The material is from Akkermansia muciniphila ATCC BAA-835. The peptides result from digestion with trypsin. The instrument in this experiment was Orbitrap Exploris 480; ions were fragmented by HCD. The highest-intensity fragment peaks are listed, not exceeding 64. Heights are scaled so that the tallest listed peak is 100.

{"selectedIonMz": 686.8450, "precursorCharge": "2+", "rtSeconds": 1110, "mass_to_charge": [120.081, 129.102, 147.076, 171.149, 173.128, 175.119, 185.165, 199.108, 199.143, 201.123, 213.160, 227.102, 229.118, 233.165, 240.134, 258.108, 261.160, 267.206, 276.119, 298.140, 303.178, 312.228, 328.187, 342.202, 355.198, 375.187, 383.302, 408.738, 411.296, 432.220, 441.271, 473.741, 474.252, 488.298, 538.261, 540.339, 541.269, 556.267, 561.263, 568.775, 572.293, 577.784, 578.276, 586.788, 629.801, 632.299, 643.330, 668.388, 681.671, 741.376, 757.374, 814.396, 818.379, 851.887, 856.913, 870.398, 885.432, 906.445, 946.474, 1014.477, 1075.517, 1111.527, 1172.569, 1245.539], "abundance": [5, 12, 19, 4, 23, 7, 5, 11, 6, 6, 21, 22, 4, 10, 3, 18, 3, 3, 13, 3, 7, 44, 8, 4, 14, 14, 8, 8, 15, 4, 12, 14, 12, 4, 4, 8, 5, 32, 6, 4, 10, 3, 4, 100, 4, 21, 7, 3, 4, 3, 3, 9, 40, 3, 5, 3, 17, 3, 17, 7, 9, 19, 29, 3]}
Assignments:
ion	m/z
y1 +R	175.12
y2 +Q	303.18
y3 +E	432.22
y4 +E	561.26
y5 +A	632.30
y6 +W	818.38
y7 +K	946.47
y7^2+	473.74
y8 +E	1075.52
y8^2+	538.26
y9 +P	1172.57
y9^2+	586.79
y10^2+ +L	643.33
b2 +SL	201.12
y9-H2O^2+	577.78
y9-NH3^2+	578.28
a2	173.13
internal PE-CO	199.11
internal PE	227.10
internal EQ	258.11
internal PEK	355.20
Best hit: SLPEKWAEEQR (confidence 99%)
Elemental formula: C60H93N17O20; Theoretical neutral mass: 1371.6783 Da; Precursor error: -2.1 ppm; Intensity explained: 49%; Cleavages seen: 10 of 10; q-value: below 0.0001; Protein: Putative ATP-binding protein (Amuc_0350, B2UMY3); Protein positions: 57-67